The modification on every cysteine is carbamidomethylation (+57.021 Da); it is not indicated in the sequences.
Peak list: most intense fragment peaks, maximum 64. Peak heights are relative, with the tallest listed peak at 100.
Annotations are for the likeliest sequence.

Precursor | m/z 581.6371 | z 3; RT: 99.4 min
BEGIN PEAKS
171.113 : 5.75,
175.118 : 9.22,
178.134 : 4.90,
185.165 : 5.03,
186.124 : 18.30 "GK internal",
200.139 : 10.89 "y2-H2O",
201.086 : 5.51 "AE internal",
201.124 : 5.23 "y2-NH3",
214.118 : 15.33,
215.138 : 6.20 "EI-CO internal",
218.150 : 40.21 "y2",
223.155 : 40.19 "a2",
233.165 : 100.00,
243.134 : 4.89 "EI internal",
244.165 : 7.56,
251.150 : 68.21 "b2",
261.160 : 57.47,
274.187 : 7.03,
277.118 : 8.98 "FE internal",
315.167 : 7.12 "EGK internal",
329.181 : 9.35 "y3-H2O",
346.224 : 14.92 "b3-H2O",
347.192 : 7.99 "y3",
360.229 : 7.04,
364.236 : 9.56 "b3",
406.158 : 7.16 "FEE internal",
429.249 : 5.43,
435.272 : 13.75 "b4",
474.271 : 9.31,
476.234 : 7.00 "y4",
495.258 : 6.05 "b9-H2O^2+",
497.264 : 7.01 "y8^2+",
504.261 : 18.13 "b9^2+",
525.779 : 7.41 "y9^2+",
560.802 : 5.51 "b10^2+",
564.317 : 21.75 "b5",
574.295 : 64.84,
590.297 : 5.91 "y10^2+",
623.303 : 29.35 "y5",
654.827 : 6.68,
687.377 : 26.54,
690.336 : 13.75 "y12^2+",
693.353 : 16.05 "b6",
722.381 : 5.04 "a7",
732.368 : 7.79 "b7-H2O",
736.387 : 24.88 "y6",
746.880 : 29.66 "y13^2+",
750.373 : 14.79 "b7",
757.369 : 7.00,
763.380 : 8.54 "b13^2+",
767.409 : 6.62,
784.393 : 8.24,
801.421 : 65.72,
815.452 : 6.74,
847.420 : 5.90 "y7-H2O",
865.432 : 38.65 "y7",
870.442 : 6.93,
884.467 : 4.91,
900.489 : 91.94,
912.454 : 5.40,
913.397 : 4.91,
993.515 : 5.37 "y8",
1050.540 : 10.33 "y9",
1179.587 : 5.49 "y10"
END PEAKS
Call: HLLAEEGKEIFEEAK [almost certain]
Mods: none; Molecular formula: C78H123N19O26; Theoretical neutral mass: 1741.8887 Da; Error: +0.5 ppm; Matched intensity: 51%; Cleavages seen: 12 of 14; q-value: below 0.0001; Species: Aquifex aeolicus; Order not shown by the fragments: H1-L2, A14-K15
Likely also present: FIVNIGNEVR [z=2] - y1 175.118, b2 261.160, y2 274.187, b3 360.229, b4 474.271, y5 574.295, y6 687.377, y7 801.421, y8 900.489

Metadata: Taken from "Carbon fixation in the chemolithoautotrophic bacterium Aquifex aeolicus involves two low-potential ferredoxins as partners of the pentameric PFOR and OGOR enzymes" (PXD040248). The sample was obtained from Aquifex aeolicus. Recorded for this sample: strain: VF5; material: cells; medium: SME mineral medium with H2/CO2 and thiosulfate; time: late exponential phase; extract: soluble fraction. The peptides come from proteins digested with trypsin. How were the spectra acquired? On Q Exactive, using HCD.